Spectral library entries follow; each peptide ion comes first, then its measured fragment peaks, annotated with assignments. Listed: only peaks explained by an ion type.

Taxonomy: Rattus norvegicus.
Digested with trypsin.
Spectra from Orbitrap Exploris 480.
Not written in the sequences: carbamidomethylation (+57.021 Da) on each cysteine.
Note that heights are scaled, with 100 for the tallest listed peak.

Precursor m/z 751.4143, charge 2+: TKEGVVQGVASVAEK
129.102[100%] <y1-H2O>;147.113[21%] <y1>;
187.072[2%] <int EG>;201.087[3%] <int AE>;
228.134[4%] <int VQ>;230.150[38%] <b2>;
258.145[13%] <y2-H2O>;276.155[10%] <y2>;
285.155[5%] <int VQG>;286.140[14%] <int EGV>;
347.193[19%] <y3>;356.193[2%] <int QGVA>;
357.212[2%] <int VASV>;359.193[19%] <b3>;
385.208[5%] <int EGVV>;414.235[9%] <int KEGV>;
416.214[4%] <b4>;446.260[10%] <y4>;
487.288[10%] <a5>;515.283[18%] <b5>;
533.294[14%] <y5>;586.360[3%] <a6>;
604.330[22%] <y6>;614.355[11%] <b6>;
669.356[4%] <b14-H2O^2>;700.889[6%] <y14^2>;
703.398[6%] <y7>;742.906[4%] <p-NH3^2>;
760.419[38%] <y8>;799.430[4%] <b8>;
888.479[23%] <y9>;898.497[5%] <b9>;
987.547[44%] <y10>;1056.568[5%] <b11>;
1086.618[7%] <y11>;1143.635[27%] <y12>;
1155.641[3%] <b12>;1226.676[3%] <b13>;
1272.679[39%] <y13>;1355.721[3%] <b14>
Confidence: very high